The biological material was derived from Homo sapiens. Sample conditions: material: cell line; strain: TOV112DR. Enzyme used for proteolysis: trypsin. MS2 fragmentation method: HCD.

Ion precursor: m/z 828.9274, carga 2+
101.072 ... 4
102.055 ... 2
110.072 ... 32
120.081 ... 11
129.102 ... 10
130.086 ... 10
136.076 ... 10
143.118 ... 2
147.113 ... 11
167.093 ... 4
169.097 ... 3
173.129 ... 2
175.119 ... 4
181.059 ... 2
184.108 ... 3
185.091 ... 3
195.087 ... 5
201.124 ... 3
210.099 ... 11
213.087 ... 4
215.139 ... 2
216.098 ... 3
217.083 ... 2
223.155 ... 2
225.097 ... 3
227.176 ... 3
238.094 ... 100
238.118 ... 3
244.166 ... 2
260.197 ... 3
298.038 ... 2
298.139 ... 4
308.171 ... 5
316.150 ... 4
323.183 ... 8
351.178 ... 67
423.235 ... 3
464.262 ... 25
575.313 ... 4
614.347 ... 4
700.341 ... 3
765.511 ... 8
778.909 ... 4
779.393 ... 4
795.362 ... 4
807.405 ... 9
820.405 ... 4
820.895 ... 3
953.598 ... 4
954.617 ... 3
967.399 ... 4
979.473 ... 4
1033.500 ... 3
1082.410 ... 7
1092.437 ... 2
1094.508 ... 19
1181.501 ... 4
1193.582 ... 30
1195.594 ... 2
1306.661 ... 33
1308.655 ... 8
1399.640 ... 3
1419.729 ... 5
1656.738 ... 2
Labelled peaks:
147.113 → y1 +K
575.313 → y5
979.473 → y8 +EFQ
1094.508 → y9 +D
1193.582 → y10 +V
1306.661 → y11 +I
1419.729 → y12 +I
778.909 → y13²⁺ +H
238.094 → b2 +[Carbamyl]-GH
351.178 → b3 +I
464.262 → b4 +I
807.405 → b7 +VDE
129.102 → y1-H2O
130.086 → y1-NH3
210.099 → a2
323.183 → a3
820.405 → parent-NH3²⁺
216.098 → internal NT
227.176 → internal II
101.072 → Q immonium
102.055 → E immonium
110.072 → H immonium
120.081 → F immonium
Candidate: [Carbamyl]-GHIIVDEFQNTNVK
Probability correct: 99%
PTMs: carbamylation on the N-terminus
Formula: C72H113N21O24
Precursor error: +8.2 ppm
Measured neutral mass: 1655.840 Da
Order not shown by the fragments: F8-Q9, N10-V13